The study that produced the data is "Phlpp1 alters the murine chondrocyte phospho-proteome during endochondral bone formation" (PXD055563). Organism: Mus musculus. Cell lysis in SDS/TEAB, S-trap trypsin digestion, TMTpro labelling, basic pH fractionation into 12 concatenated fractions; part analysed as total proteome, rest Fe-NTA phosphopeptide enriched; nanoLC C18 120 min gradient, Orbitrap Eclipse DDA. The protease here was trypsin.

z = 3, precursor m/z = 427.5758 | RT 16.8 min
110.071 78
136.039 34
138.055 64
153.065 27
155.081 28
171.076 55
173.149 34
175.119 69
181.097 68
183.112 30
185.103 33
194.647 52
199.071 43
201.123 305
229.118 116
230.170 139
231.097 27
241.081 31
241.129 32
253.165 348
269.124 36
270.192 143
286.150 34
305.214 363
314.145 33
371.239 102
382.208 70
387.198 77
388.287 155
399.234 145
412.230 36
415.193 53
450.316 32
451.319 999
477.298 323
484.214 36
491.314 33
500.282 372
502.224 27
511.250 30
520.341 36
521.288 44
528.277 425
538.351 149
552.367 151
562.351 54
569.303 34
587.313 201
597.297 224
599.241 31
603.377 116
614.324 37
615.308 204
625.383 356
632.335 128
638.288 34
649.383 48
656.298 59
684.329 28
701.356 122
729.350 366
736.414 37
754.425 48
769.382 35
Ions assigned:
253.165  b2-NH3
270.192  b2
286.150  internal-RE
305.214  whole tag
371.239  a3
382.208  b3-NH3
399.234  b3
415.193  internal-REE
451.319  y1
500.282  a4
502.224  internal-REES
511.250  b4-NH3
528.277  b4
552.367  y2
587.313  a5
597.297  b5-H2O
615.308  b5
649.383  y3-NH3
701.356  a6
729.350  b6
736.414  y4-NH3
Ranking:
1. IREESNTK(tmtpro) - very strong, 99%
Precursor mass error: -0.1 ppm
Intensity explained: 58%
Bonds covered: 6 of 7
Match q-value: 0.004
Neutral mass: 1279.706 Da
Order not shown by the fragments: I1-R2